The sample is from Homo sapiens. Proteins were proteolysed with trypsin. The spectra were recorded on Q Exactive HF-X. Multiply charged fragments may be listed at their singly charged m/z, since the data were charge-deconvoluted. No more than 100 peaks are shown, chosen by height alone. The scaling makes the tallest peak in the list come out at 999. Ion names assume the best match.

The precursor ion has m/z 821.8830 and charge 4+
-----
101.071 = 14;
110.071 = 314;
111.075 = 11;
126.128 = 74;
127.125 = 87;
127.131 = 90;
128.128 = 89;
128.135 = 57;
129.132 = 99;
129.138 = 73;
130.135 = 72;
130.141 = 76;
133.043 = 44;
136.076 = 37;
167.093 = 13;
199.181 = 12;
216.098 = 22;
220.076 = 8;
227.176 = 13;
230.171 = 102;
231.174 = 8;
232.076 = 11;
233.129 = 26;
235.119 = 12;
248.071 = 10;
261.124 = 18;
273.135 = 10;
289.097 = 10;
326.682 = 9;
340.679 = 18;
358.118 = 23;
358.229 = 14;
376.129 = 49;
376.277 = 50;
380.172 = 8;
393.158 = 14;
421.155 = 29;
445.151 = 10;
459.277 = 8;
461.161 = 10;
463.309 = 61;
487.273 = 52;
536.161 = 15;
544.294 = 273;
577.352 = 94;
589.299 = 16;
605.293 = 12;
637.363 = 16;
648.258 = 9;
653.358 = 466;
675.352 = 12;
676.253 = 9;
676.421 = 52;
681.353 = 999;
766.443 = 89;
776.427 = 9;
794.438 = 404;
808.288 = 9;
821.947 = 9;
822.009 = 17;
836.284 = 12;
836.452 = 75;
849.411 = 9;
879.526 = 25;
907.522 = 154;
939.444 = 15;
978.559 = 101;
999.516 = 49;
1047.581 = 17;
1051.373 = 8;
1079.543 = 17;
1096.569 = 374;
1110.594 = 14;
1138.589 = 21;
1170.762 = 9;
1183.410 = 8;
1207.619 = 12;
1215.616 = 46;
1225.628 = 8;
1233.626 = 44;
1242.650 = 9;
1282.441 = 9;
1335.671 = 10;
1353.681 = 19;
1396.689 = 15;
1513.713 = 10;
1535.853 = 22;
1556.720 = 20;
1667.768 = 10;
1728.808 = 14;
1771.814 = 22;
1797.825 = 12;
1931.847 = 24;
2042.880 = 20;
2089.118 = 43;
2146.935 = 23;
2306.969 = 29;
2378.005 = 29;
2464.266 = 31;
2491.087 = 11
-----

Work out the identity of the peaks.
m/z 376.277: y1 +K(tmt)
m/z 463.309: y2 +S
m/z 577.352: y3 +N
m/z 676.421: y4 +V
m/z 836.452: y5 +C(cam)
m/z 999.516: y6 +Y
m/z 1096.569: y7 +P
m/z 1233.626: y8 +H
m/z 1396.689: y9 +Y
m/z 1556.720: y10 +C(cam)
m/z 1771.814: y12 +SQ
m/z 1931.847: y13 +C(cam)
m/z 2146.935: y15 +SQ
m/z 2306.969: y16 +C(cam)
m/z 2378.005: y17 +A
m/z 2491.087: y18 +L
m/z 358.229: b2 +(tmt)-GA
m/z 487.273: b3 +E
m/z 544.294: b4 +G
m/z 681.353: b5 +H
m/z 794.438: b6 +L
m/z 907.522: b7 +L
m/z 978.559: b8 +A
m/z 1138.589: b9 +C(cam)
m/z 1225.628: b10 +S
m/z 1353.681: b11 +Q
m/z 1513.713: b12 +C(cam)
m/z 1728.808: b14 +SQ
m/z 1079.543: y7-NH3
m/z 1215.616: y8-H2O
m/z 1667.768: y11-NH3
m/z 2042.880: y14-NH3
m/z 776.427: b6-H2O
m/z 1207.619: b10-H2O
m/z 1335.671: b11-H2O
m/z 459.277: a3
m/z 653.358: a5
m/z 766.443: a6
m/z 879.526: a7
m/z 1110.594: a9
m/z 199.181: int(LL-CO)
m/z 216.098: int(SQ)
m/z 220.076: int(C(cam)S-CO)
m/z 227.176: int(LL)
m/z 232.076: int(AC(cam))
m/z 233.129: int(PY-CO)
m/z 235.119: int(HP)
m/z 248.071: int(C(cam)S)
m/z 261.124: int(PY)
m/z 289.097: int(QC(cam))
m/z 358.118: int(C(cam)SQ-H2O)
m/z 376.129: int(C(cam)SQ)
m/z 421.155: int(PYC(cam))
m/z 461.161: int(C(cam)YH)
m/z 536.161: int(C(cam)SQC(cam))
m/z 101.071: imm(Q)
m/z 110.071: imm(H)
m/z 133.043: imm(C(cam))
m/z 136.076: imm(Y)
m/z 230.171: tag ion
m/z 126.128: reporter
m/z 127.125: reporter
m/z 127.131: reporter
m/z 128.128: reporter
m/z 128.135: reporter
m/z 129.132: reporter
m/z 129.138: reporter
m/z 130.135: reporter
m/z 130.141: reporter
m/z 111.075: imm(H) M+1
m/z 231.174: tag ion M+1

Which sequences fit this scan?
  (tmt)-GAEGHLLAC(cam)SQC(cam)SQC(cam)YHPYC(cam)VNSK(tmt) (very high)